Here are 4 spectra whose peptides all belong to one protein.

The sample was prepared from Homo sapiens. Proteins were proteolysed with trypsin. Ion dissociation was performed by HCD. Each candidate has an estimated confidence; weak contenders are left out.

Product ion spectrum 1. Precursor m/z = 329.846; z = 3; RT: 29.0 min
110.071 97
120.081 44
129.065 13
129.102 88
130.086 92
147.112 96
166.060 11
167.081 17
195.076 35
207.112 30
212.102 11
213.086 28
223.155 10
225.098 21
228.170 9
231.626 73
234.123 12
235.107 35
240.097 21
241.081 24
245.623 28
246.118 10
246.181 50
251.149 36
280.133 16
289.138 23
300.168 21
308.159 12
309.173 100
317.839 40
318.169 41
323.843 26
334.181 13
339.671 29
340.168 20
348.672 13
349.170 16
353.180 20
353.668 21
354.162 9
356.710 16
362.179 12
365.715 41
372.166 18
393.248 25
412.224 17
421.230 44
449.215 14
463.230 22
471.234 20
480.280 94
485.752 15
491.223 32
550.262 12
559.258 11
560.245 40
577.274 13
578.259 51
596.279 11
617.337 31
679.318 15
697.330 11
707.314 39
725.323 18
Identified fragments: y1 +K at 147.112, y2 +V at 246.181, y3 +F at 393.248, y4 +S at 480.280, y5 +H at 617.337, y5^2 at 309.173, y6^2 +L at 365.715, y1-H2O at 129.102, y1-NH3 at 130.086, y2-H2O at 228.170, y5-H2O^2 at 300.168, y6-H2O^2 at 356.710, y7-H2O^2 at 421.230, b2-H2O at 240.097, b2-NH3 at 241.081, b3-H2O at 353.180, b3-NH3 at 354.162, b4-NH3 at 491.223, b4-H2O^2 at 245.623, b4-NH3^2 at 246.118, b5-H2O at 577.274, b5-NH3 at 578.259, b5-H2O^2 at 289.138, b6-NH3 at 725.323, precursor-H2O^3 at 323.843, internal SF-CO at 207.112, internal LH-CO at 223.155, internal HS at 225.098, internal SF at 235.107, internal LH at 251.149, internal HSF at 372.166, internal HSFV at 471.234, imm. H at 110.071, imm. F at 120.081
Proposed sequence: QELHSFVK (99%)

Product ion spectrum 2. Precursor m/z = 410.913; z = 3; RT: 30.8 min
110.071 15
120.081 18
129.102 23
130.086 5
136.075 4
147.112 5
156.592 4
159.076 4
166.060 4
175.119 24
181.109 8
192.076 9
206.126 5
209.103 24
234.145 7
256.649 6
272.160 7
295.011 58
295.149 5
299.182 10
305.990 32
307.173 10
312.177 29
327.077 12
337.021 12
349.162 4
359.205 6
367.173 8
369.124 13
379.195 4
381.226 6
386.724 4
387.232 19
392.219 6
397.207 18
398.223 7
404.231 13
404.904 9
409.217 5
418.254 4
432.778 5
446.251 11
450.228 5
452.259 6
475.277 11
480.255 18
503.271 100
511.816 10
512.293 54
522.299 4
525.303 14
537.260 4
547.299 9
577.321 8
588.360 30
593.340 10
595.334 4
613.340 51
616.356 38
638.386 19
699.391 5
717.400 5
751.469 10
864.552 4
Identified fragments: y1 +K at 147.112, y2 +S at 234.145, y3 +Y at 397.207, y4 +K at 525.303, y5 +L at 638.386, y6 +L at 751.469, y7 +L at 864.552, y7^2 at 432.778, y9^2 +SA at 511.816, y10^3 +H at 387.232, b2 +AH at 209.103, b4 +SA at 367.173, b5 +L at 480.255, b6 +L at 593.340, y1-H2O at 129.102, y1-NH3 at 130.086, y3-H2O at 379.195, b4-H2O at 349.162, a2 at 181.109, a5 at 452.259, precursor-H2O^3 at 404.904, internal SAL at 272.160, internal HSAL at 409.217, imm. H at 110.071, imm. Y at 136.075
Proposed sequence: AHSALLLKYSK (99%)

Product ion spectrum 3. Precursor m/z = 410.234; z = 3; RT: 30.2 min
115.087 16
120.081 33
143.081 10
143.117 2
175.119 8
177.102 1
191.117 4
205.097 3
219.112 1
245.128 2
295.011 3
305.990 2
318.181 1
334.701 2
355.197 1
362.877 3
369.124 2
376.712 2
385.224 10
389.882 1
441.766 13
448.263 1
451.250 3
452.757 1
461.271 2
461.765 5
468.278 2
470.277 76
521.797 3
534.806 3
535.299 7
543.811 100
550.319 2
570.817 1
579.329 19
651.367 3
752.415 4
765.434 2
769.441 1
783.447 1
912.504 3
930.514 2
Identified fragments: y1 +R at 175.119, y3 +HR at 468.278, y5^2 +TV at 334.701, y6 +T at 769.441, y6^2 at 385.224, y7^2 +L at 441.766, y8^2 +G at 470.277, y9^2 +F at 543.811, y9^3 at 362.877, y10^2 +A at 579.329, b2 +AA at 143.081, y3-NH3 at 451.250, y4-NH3 at 550.319, y5-NH3 at 651.367, y6-NH3 at 752.415, y6-NH3^2 at 376.712, y8-H2O^2 at 461.271, y8-NH3^2 at 461.765, y9-H2O^2 at 534.806, y9-NH3^2 at 535.299, y10-NH3^2 at 570.817, a2 at 115.087, internal FG-CO at 177.102, internal AF-CO at 191.117, internal FG at 205.097, internal AF at 219.112, internal FGL at 318.181, imm. F at 120.081
Proposed sequence: AAFGLTTVHRR (99%)

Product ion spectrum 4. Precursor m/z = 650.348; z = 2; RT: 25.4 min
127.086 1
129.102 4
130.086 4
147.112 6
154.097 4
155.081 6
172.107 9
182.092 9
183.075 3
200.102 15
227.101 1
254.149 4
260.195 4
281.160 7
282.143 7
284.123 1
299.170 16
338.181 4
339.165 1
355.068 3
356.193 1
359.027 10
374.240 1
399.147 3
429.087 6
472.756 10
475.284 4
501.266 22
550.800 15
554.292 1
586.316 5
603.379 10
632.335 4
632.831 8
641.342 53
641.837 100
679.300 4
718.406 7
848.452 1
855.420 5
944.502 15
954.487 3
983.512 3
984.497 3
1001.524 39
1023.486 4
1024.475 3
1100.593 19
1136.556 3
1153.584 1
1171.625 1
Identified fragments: y1 +K at 147.112, y2 +L at 260.195, y3 +N at 374.240, y4 +T at 475.284, y5 +K at 603.379, y6 +D at 718.406, y8 +PE at 944.502, y8^2 at 472.756, y9 +G at 1001.524, y9^2 at 501.266, y10 +V at 1100.593, y10^2 at 550.800, y11 +A at 1171.625, y11^2 at 586.316, b2 +QA at 200.102, b3 +V at 299.170, b4 +G at 356.193, b11 at 1153.584, y1-H2O at 129.102, y1-NH3 at 130.086, y9-H2O at 983.512, y9-NH3 at 984.497, b2-H2O at 182.092, b2-NH3 at 183.075, b3-H2O at 281.160, b3-NH3 at 282.143, b4-H2O at 338.181, b4-NH3 at 339.165, b7-H2O at 679.300, b11-NH3 at 1136.556, a2 at 172.107, precursor-H2O^2 at 641.342, precursor-NH3^2 at 641.837, internal GP-CO at 127.086, internal GP at 155.081, internal PE at 227.101, internal VGP at 254.149, internal GPE at 284.123, internal GPED at 399.147
Proposed sequence: QAVGPEDKTNLK (99%)

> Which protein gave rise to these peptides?
Alpha-protein kinase 1 (ALPK1, Q96QP1).

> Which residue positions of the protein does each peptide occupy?
QAVGPEDKTNLK (70-81), QELHSFVK (349-356), AAFGLTTVHRR (357-367), AHSALLLKYSK (1010-1020).

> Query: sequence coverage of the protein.
42/1244 residues (3%).